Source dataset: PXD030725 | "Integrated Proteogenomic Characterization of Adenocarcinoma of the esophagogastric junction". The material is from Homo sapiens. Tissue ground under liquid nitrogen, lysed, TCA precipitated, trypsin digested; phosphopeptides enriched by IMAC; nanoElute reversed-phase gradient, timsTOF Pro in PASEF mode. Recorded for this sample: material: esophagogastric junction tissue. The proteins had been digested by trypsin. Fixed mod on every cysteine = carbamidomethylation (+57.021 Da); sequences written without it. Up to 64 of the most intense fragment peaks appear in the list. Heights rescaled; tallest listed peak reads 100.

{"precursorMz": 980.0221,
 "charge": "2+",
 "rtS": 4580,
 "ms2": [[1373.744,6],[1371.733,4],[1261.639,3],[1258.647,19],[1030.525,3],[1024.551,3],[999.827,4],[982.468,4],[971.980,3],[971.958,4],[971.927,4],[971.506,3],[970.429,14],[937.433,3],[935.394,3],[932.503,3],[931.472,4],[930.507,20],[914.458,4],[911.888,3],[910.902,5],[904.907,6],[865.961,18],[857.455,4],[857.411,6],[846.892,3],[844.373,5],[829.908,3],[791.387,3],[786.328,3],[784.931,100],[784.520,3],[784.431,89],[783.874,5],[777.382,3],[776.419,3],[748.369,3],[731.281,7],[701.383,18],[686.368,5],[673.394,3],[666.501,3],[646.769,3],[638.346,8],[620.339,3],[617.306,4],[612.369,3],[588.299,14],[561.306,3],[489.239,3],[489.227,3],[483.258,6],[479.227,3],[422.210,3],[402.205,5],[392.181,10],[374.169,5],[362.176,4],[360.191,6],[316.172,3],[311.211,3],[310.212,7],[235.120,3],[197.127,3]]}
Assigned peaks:
m/z 930.507: y8
m/z 1258.647: y12
m/z 1371.733: y13
m/z 686.368: y13²⁺
m/z 784.431: y15²⁺
m/z 865.961: y16²⁺
m/z 392.181: b3
m/z 588.299: b5
m/z 701.383: b6
m/z 857.455: y16-NH3²⁺
m/z 374.169: b3-H2O
m/z 673.394: a6
m/z 971.506: p-NH3²⁺
m/z 197.127: int PV
m/z 310.212: int PVI
m/z 360.191: int YPV
m/z 784.931: y15²⁺+i
Possible sequences:
  DLYPVIN[Deamidated]GGVPETTELLK: fair, 75%
  something unlisted: speculative, 25%